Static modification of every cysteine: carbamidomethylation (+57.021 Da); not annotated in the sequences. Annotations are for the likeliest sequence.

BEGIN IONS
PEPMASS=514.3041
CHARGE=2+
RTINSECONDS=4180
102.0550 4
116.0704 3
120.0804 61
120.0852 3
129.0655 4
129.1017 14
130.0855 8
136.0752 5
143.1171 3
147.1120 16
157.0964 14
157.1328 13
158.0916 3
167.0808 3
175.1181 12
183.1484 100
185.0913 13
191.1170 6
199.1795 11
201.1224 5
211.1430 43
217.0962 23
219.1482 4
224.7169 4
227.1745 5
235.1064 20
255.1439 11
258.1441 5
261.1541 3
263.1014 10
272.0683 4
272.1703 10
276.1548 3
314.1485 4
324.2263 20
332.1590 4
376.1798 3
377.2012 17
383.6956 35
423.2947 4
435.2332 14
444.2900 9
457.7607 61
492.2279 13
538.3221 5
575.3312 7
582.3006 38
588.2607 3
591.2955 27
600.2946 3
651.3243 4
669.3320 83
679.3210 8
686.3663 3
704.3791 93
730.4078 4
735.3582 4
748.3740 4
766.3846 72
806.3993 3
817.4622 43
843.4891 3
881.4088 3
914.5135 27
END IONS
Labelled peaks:
y(1) +K	147.11
y(2) +E	276.15
y(3) +T	377.20
y(4) +D	492.23
y(5) +V	591.30
y(6) +L	704.38
y(7) +I	817.46
y(8) +P	914.51
y(8)(2+)	457.76
b(2) +IP	211.14
b(3) +I	324.23
y(1)-H2O	129.10
y(1)-NH3	130.09
y(2)-H2O	258.14
y(6)-H2O	686.37
a(2)	183.15
internal IL-CO	199.18
internal IL	227.17
internal PILV	423.29
internal PILVD	538.32
imm(E)	102.06
Possible peptides:
  IPILVDTEK (99%)
Theoretical neutral mass: 1026.5961 Da
Error: -2.4 ppm
Share of listed intensity explained: 49%
Bond coverage: 8 of 8
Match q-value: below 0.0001
Precursor neutral mass: 1026.594 Da
Further peaks fit a co-eluting peptide: FDPSFYPR, charge 2, m/z 514.74; its peaks: y(1) 175.12, b(2) 263.10, y(2) 272.17, y(3) 435.23, y(4) 582.30, y(5) 669.33, y(6) 766.38, y(7) 881.41

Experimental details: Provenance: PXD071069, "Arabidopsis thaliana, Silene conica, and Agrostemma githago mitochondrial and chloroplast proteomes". Sample conditions: organism: Arabidopsis thaliana; strain: Col-0; material: purified chloroplasts from rosette leaves; time: about 9 weeks after sowing; medium: potting mix, short day (10 h light); extract: PreOmics iST lysis, S-trap tryptic digest. The digesting enzyme was trypsin. Tandem mass spectra were obtained on Q Exactive HF by means of HCD fragmentation.